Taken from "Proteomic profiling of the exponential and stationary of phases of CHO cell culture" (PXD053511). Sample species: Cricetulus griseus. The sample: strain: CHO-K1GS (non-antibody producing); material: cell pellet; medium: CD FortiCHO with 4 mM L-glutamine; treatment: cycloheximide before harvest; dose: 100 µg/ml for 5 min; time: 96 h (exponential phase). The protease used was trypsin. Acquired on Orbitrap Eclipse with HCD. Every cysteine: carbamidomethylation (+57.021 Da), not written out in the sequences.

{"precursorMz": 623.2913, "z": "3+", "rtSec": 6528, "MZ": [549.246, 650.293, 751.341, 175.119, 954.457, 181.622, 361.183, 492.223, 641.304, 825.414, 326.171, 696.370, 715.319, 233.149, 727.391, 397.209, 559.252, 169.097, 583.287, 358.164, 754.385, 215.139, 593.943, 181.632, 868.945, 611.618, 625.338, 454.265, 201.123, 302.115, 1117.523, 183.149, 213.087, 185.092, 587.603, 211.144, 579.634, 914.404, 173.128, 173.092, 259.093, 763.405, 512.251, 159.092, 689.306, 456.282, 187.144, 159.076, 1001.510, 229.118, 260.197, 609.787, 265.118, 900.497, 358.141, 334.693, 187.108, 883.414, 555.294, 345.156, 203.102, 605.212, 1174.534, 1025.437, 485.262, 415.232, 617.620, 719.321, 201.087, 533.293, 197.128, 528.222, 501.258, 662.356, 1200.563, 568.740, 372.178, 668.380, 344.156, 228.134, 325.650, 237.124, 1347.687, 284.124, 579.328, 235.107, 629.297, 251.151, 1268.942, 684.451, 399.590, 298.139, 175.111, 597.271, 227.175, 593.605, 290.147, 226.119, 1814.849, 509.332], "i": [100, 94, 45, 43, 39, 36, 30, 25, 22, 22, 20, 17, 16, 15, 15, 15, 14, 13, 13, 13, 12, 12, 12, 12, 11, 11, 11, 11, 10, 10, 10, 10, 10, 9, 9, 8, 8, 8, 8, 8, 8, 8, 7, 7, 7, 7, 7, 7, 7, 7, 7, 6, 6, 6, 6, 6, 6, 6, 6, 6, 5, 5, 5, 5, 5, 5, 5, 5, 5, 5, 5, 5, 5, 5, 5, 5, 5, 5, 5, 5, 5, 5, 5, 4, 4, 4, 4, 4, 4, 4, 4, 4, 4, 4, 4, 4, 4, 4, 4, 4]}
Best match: APLDWIEEYTTGMADR
Conf.: 0.99
Residues the ladder does not order: A1-P2, L3-D4
Labelled peaks: 175.12 = y1 | 290.15 = y2 | 361.18 = y3 | 492.22 = y4 | 549.25 = y5 | 650.29 = y6 | 325.65 = y6²⁺ | 751.34 = y7 | 914.40 = y8 | 169.10 = b2 | 397.21 = b4 | 583.29 = b5 | 696.37 = b6 | 825.41 = b7 | 954.46 = b8 | 1117.52 = b9 | 344.16 = y3-NH3 | 1025.44 = y9-H2O | 1200.56 = b10-H2O | 555.29 = a5 | 668.38 = a6 | 617.62 = precursor-NH3³⁺ | 159.08 = int(TG) | 183.15 = int(PL-CO) | 185.09 = int(TT-H2O) | 201.12 = int(LD-CO) | 203.10 = int(TT) | 211.14 = int(PL) | 229.12 = int(LD) | 237.12 = int(YT-CO) | 259.09 = int(EE) | 265.12 = int(YT) | 302.12 = int(DW) | 326.17 = int(PLD) | 372.18 = int(IEE) | 512.25 = int(PLDW) | 625.34 = int(PLDWI) | 159.09 = W immonium